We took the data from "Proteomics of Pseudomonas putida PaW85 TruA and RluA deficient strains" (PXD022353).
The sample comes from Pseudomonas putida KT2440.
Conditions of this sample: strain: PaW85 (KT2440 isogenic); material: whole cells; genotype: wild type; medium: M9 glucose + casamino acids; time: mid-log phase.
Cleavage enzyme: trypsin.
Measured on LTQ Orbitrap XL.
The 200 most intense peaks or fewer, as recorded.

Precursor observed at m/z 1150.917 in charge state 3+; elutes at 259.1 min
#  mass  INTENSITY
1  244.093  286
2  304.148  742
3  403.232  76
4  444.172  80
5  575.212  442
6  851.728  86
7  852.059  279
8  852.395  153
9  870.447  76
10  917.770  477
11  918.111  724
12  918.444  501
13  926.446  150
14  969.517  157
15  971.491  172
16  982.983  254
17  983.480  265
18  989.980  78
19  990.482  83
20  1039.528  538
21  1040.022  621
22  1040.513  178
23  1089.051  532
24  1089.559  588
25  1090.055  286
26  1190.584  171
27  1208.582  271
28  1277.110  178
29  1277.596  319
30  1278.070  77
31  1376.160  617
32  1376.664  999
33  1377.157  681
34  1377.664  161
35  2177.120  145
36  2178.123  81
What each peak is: 1376.664 [b26^2+i], 304.148 [y3], 1377.157 [b26^2+2i], 1040.022 [b20^2+i], 1376.160 [b26^2], 1089.559 [b21^2+i], 1039.528 [b20^2], 1089.051 [b21^2], 244.093 [int(EN)], 1090.055 [b21^2+2i], 1208.582 [b12], 983.480 [b19^2+i], 982.983 [b19^2], 1190.584 [b12-H2O], 1377.664 [b26^2+3i], 926.446 [b18^2], 2177.120 [b21], 2178.123 [b21+i], 444.172 [int(AENE)], 403.232 [b4]
Sequence: VVFGPYSGSNTVKVDGEDLLVMAENEILAVVEG
Reliability: 0.90
Alternatives: none
PTMs: none | Calculated monoisotopic mass: 3449.7276 Da | Share of listed intensity explained: 65% | Backbone bonds with an ion: 8 of 32 | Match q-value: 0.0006 | Protein's organism: Pseudomonas putida